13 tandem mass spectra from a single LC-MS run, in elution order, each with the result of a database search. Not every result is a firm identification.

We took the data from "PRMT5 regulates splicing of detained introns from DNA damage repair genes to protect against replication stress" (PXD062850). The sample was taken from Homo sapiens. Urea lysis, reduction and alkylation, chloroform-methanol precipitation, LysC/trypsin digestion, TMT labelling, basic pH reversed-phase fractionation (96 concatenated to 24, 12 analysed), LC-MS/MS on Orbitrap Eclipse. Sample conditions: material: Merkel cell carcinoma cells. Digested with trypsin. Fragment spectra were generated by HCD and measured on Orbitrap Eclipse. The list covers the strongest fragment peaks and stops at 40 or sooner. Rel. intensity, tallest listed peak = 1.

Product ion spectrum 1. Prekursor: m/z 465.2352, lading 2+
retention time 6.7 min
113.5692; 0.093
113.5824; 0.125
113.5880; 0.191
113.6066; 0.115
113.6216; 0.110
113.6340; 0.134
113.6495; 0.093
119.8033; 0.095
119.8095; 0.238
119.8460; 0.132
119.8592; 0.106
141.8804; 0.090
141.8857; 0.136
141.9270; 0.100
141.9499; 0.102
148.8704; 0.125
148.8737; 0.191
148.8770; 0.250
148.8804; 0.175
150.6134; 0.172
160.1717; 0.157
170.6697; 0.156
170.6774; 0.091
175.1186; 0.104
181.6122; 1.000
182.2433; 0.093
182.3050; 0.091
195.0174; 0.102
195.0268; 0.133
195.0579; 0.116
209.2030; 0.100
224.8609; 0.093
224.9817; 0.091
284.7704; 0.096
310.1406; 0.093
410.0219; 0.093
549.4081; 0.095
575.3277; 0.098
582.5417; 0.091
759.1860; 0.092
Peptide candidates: unassigned

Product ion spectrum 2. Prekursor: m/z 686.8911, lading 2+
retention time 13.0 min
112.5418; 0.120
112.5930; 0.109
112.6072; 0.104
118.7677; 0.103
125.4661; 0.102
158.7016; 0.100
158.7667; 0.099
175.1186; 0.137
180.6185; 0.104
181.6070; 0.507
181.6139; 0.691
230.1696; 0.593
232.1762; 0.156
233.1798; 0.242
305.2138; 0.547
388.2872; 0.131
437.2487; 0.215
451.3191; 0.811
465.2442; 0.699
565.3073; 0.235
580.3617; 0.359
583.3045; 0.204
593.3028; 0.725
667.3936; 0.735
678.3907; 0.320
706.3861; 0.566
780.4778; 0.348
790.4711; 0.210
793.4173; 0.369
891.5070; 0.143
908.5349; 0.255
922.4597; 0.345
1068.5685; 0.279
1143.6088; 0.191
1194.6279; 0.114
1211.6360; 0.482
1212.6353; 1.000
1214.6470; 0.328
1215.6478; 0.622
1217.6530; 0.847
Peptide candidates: none found

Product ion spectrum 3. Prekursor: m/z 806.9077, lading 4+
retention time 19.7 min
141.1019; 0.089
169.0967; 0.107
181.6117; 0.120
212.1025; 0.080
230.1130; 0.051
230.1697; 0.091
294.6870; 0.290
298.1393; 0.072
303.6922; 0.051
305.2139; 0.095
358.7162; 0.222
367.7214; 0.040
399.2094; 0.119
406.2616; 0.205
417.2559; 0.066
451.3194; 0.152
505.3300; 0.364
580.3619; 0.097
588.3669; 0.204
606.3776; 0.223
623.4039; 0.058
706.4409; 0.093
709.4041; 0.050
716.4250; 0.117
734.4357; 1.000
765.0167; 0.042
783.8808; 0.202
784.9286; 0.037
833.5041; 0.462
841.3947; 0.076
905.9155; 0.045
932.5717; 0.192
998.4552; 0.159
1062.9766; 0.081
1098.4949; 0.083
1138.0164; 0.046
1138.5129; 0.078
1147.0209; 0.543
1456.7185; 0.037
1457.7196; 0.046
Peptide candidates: none found

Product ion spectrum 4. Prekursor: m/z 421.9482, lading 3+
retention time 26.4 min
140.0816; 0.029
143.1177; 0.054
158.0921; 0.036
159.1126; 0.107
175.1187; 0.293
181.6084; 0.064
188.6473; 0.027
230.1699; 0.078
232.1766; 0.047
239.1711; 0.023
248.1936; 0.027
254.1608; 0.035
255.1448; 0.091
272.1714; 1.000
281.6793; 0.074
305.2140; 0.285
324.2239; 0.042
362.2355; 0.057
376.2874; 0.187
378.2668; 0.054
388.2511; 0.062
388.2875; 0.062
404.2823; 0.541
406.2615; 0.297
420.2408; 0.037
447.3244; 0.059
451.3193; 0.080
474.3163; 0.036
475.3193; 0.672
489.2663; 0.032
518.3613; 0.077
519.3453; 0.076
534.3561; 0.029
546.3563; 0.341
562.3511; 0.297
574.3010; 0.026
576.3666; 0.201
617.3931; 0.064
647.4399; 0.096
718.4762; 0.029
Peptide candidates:
* [TMTpro]-LAGAVPK[TMTpro] - 45%
Ion assignments: 305.2140 cleaved tag; 324.2239 y3^2+; 388.2511 y5^2+; 451.3193 y1; 518.3613 a3; 546.3563 b3; 617.3931 b4; 647.4399 y3; 718.4762 y4

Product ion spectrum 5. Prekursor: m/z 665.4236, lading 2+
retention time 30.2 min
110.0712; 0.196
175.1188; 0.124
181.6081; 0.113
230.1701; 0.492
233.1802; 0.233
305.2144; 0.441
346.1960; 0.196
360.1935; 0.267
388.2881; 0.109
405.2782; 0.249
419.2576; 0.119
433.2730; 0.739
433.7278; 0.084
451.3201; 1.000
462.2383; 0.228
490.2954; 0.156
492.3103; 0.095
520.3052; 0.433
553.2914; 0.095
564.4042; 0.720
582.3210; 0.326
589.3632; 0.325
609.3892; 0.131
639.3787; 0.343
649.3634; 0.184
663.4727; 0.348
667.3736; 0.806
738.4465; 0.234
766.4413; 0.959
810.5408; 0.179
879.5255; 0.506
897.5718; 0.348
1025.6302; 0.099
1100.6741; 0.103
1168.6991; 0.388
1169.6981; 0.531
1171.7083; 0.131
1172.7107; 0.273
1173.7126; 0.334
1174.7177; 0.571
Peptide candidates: no reliable match

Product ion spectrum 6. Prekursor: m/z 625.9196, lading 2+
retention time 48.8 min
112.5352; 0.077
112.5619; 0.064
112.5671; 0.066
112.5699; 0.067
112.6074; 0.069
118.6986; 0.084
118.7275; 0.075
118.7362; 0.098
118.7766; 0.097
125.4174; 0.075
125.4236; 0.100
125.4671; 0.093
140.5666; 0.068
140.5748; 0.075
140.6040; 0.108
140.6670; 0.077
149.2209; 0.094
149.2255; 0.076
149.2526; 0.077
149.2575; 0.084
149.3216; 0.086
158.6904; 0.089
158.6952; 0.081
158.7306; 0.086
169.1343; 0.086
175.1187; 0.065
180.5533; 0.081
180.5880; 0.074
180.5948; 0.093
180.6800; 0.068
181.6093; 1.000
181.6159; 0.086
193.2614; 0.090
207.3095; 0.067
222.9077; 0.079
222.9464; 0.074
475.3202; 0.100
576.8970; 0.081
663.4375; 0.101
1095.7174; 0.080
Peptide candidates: none found

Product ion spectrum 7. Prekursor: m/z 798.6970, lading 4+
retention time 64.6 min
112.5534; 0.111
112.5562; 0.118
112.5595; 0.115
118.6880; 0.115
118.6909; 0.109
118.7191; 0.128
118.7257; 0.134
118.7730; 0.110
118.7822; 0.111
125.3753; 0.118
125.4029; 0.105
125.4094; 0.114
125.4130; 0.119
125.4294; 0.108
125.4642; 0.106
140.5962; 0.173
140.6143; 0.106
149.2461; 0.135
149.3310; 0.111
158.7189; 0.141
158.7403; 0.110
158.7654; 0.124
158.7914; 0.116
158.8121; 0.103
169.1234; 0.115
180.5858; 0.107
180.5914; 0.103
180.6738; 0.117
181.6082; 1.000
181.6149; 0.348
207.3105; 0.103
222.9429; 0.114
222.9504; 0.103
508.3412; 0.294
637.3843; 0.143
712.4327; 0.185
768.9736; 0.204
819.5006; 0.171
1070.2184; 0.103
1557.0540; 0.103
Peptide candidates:
* [TMTpro]-AIATK[TMTpro]C[Carbamidomethyl]GILTPGDDFLC[Carbamidomethyl]LEGK[TMTpro] - 90%
Chemical formula: C123[13C]21H238N28[15N]6O41S2; Backbone bonds with an ion: 5 of 20; Protein match: Plasma membrane calcium-transporting ATPase 4 (ATP2B4, P23634); Species: Homo sapiens
Ion assignments: 508.3412 y2; 637.3843 y3; 712.4327 b8^2+; 768.9736 b9^2+; 819.5006 b10^2+

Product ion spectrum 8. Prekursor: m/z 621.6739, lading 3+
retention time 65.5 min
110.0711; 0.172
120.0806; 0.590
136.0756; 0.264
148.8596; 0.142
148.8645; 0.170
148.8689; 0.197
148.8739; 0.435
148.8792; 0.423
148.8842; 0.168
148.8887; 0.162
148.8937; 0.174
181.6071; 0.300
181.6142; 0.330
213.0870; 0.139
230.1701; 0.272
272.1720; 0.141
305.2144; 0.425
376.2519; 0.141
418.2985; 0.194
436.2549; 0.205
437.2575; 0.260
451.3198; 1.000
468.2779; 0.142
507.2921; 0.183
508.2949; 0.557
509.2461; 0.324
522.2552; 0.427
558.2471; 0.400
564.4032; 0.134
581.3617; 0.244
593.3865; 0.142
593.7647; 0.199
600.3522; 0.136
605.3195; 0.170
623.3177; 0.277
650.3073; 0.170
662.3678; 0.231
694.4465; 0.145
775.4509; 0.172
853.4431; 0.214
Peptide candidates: no peptide assigned

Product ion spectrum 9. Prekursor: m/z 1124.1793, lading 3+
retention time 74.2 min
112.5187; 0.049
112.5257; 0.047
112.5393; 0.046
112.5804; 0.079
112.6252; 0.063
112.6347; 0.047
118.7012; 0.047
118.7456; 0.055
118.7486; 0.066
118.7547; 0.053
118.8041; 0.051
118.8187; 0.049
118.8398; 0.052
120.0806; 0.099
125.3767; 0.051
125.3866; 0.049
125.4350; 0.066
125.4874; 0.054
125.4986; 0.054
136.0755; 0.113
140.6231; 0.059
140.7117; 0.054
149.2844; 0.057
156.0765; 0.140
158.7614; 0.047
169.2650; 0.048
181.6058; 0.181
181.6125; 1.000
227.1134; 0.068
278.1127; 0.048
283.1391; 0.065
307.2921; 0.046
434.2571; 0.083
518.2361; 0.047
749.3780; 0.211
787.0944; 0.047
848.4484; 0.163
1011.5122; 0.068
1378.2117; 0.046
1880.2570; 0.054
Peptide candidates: no reliable match

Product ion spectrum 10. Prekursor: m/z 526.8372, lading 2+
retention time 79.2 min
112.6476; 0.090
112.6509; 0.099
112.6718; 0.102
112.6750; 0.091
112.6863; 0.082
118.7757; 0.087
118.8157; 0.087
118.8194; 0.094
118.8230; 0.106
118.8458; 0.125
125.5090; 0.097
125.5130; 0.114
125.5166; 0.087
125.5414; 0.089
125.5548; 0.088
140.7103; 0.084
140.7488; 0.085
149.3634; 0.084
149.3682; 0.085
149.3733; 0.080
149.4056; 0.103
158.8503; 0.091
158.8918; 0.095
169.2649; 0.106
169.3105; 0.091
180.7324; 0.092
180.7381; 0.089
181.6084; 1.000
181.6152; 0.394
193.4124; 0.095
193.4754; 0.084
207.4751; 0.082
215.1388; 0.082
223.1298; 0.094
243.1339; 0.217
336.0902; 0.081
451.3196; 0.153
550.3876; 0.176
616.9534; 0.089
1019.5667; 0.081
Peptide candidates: not identified

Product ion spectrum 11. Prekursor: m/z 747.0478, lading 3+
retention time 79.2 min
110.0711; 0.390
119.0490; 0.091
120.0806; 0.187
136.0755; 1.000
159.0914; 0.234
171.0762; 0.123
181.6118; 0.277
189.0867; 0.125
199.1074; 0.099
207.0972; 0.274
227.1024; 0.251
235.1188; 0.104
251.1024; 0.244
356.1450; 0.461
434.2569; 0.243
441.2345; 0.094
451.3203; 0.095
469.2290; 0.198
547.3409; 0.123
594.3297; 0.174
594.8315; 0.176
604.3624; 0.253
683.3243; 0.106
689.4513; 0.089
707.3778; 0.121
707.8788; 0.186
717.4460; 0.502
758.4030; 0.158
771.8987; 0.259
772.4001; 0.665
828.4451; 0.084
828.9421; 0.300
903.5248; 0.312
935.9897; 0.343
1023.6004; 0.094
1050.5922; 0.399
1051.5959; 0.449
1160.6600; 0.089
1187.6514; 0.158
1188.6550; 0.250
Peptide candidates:
* [Acetyl]-LTDPDLPQEFERMSSK[TMTpro] - 70%
Ion assignments: 120.0806 immonium F; 441.2345 a4; 451.3203 y1; 469.2290 b4; 594.8315 y7^2+; 771.8987 y10^2+; 828.4451 y11^2+; 1188.6550 y7

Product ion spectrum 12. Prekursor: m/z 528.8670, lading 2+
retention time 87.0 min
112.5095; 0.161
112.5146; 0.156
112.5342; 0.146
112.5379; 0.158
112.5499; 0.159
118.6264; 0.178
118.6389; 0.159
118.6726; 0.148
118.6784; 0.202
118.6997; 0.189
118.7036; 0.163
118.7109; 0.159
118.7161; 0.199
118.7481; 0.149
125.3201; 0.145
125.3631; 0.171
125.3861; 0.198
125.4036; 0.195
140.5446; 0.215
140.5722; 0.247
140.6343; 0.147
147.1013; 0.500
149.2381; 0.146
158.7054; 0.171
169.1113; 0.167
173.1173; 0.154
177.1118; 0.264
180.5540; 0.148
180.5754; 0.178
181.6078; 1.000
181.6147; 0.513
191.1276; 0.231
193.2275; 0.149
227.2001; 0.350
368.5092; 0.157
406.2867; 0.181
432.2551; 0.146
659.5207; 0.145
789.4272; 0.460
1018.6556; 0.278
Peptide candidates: no reliable match

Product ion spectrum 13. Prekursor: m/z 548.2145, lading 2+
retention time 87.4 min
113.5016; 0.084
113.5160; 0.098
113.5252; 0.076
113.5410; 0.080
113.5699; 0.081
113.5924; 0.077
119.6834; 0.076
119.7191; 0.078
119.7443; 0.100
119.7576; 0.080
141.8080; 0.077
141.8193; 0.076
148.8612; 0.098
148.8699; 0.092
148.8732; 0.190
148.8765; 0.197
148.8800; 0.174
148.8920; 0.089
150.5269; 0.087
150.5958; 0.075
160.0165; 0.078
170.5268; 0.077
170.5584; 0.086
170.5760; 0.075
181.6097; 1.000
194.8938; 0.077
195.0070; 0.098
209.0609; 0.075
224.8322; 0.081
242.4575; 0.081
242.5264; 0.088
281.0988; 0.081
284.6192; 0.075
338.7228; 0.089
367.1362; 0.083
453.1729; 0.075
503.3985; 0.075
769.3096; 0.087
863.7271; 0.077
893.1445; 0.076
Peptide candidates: not identified